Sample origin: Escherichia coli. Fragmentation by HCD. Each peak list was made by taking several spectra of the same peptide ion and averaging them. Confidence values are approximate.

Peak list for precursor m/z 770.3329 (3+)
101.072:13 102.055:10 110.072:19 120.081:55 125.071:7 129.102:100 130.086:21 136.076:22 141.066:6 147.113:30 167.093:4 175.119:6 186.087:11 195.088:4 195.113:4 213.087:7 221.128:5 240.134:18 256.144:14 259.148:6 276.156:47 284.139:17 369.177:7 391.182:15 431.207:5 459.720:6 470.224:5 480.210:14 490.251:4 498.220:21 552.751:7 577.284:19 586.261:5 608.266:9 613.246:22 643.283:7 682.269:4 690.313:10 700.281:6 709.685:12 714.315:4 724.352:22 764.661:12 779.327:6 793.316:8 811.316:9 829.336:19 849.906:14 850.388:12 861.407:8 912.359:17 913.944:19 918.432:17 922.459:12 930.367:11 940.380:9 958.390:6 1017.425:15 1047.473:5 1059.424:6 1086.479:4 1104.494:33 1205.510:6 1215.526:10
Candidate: Q[Gln->pyro-Glu]EKEDSETFQGEGHFSVDEK
Reliability: 99%
Also possible: none
Modified residues: cyclisation to pyroglutamate on Q1
Molecular formula: C98H141N25O40
Monoisotopic mass: 2307.9768 Da
Intensity explained: 73%
Bond coverage: 15 of 19
Marked peaks:
mz,ion
101.072,imm. Q
102.055,imm. E
110.072,imm. H
120.081,imm. F
129.102,y1-H2O
130.086,y1-NH3
147.113,y1
167.093,int. GH-CO
186.087,int. QG
195.088,int. GH
213.087,a2
276.156,y2
369.177,b3
391.182,y3
431.207,y7 2+
459.720,y8 2+
470.224,a4
480.210,b4-H2O
490.251,y4
498.220,b4
552.751,y10 2+
577.284,y5
608.266,y11-NH3 2+
613.246,b5
682.269,b6-H2O
690.313,y12 2+
700.281,b6
724.352,y6
764.661,precursor-NH3 3+
793.316,b14 2+
811.316,b7-H2O
861.407,y7
912.359,b8-H2O
918.432,y8
930.367,b8
1017.425,b18 2+
1047.473,y9
1059.424,b9-H2O
1086.479,y10-H2O
1104.494,y10
1215.526,y11-NH3